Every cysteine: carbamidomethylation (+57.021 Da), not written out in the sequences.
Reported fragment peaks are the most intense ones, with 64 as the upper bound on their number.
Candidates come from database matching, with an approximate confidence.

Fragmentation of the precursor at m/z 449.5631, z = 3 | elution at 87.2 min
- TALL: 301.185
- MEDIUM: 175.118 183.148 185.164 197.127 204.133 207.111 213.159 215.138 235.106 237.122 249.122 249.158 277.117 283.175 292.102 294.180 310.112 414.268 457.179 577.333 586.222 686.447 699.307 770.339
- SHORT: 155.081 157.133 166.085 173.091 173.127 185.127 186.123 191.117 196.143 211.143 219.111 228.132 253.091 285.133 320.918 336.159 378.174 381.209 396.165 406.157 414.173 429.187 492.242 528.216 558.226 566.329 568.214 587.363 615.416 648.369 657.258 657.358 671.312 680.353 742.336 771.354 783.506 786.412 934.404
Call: GDHFEIAYLPGK
Assignment confidence: high
Modified residues: none | Chemical formula: C63H91N15O18 | Calculated mass: 1345.6667 Da | Residues the ladder does not order: G1-H3, G11-K12
Annotated peaks:
155.081 → internal PG
157.133 → internal IA-CO
183.148 → internal LP-CO
185.127 → internal IA
186.123 → y2-H2O
204.133 → y2
207.111 → internal AY-CO
211.143 → internal LP
235.106 → internal AY
249.122 → internal FE-CO
253.091 → internal DH
277.117 → internal FE
283.175 → y3-H2O
285.133 → internal HF
292.102 → b3-H2O
301.185 → y3
310.112 → b3
396.165 → internal HFE-H2O
414.173 → internal HFE
414.268 → y4
429.187 → a4
457.179 → b4
558.226 → a5
568.214 → b5-H2O
577.333 → y5
586.222 → b5
648.369 → y6
671.312 → a6
699.307 → b6
770.339 → b7

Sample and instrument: The protein sample was treated with trypsin for digestion. Recorded on Q Exactive.